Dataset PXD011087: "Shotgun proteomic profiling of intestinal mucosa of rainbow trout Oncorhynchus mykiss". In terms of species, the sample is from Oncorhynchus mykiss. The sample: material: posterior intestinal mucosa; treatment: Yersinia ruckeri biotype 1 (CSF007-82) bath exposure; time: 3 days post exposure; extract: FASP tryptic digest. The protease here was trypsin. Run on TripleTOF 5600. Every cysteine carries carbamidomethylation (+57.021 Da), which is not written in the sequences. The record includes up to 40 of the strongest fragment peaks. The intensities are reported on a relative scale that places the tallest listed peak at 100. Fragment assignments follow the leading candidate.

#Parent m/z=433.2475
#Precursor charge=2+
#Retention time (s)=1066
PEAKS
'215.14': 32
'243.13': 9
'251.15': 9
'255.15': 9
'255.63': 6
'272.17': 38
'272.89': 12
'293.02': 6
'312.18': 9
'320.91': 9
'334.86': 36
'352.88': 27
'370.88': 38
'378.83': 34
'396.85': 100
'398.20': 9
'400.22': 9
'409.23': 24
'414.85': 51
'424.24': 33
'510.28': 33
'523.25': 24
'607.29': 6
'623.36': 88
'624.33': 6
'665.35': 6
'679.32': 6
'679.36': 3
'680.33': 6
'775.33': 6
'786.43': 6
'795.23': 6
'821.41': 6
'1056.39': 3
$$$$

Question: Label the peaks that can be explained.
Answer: {"272.17": "y2", "409.23": "y3", "510.28": "y4", "623.36": "y5", "255.15": "y2-NH3", "215.14": "a2", "424.24": "parent-H2O++"}

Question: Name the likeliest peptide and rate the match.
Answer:
1. EIITHPR - 95%

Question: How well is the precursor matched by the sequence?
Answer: The mass error is -1.5 ppm, as the calculated m/z is 433.2482.

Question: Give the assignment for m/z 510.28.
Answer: m/z: 510.28 | Ion: y4 | Description: the last 4 residues (THPR), charge 1+